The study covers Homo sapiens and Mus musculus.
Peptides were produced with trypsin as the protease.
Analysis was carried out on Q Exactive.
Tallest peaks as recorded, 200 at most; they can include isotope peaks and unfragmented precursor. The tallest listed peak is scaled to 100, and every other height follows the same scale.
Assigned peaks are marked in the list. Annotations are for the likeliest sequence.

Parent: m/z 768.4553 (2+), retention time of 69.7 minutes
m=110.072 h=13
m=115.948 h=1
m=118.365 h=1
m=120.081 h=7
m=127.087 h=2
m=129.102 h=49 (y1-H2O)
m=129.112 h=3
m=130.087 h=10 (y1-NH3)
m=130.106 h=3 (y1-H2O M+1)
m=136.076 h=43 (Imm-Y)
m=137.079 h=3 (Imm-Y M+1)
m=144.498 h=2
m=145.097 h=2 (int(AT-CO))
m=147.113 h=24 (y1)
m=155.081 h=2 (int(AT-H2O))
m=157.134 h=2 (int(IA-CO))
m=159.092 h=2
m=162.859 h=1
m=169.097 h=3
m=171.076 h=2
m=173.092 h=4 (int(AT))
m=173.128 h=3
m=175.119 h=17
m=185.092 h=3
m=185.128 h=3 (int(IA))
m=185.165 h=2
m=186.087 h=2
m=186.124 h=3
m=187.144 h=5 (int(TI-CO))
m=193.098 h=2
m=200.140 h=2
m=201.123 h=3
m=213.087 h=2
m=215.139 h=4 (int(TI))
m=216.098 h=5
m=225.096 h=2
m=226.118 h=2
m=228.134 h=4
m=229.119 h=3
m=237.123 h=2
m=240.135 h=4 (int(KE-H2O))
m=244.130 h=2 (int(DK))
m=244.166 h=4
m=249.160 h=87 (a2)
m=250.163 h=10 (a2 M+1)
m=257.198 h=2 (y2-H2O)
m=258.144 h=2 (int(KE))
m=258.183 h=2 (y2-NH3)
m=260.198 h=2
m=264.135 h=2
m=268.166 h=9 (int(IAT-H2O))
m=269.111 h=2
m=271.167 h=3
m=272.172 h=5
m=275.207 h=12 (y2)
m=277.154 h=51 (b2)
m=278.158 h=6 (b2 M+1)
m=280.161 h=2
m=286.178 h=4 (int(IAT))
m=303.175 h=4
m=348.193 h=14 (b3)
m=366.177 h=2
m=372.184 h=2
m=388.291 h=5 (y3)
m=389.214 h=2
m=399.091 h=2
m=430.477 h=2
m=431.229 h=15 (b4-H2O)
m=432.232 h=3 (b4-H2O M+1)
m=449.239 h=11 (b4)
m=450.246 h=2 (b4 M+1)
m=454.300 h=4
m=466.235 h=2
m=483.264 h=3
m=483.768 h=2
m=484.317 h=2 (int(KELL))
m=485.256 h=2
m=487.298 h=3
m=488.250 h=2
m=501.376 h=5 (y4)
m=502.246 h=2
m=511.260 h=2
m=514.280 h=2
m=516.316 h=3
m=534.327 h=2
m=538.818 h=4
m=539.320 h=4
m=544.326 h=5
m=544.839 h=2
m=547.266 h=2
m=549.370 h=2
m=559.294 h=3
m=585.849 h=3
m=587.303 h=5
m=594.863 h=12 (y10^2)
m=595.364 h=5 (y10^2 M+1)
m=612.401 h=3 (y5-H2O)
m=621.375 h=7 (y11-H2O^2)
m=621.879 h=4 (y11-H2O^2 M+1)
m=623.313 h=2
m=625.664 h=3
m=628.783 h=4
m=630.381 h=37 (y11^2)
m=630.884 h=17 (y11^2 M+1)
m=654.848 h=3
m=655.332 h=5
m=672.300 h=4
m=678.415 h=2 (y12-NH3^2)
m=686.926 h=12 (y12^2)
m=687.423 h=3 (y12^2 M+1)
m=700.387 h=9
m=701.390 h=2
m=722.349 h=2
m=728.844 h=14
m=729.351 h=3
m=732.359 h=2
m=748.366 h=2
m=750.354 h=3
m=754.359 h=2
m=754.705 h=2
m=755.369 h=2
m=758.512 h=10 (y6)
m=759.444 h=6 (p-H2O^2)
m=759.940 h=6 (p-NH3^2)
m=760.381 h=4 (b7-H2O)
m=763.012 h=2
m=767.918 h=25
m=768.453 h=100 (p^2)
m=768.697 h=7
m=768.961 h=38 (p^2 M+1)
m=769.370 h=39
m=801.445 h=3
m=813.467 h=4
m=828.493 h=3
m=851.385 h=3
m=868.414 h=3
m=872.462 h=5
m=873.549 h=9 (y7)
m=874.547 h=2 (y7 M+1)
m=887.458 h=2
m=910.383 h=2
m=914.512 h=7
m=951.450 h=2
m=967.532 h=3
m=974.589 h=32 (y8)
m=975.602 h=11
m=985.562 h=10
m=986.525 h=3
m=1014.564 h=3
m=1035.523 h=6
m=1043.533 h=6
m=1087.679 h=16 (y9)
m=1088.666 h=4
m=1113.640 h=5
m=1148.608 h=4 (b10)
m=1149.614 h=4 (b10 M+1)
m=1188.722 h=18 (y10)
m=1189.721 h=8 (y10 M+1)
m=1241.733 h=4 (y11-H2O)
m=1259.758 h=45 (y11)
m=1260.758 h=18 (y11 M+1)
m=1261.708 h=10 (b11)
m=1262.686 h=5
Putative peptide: YIATITDKELLKK
Probability: 0.99
Lower-ranked matches: none in contention
Chemical formula: C71H122N16O21
Calculated mass: 1534.8970 Da
Precursor error: -0.6 ppm
Intensity explained: 67%
Bonds covered: 11 of 12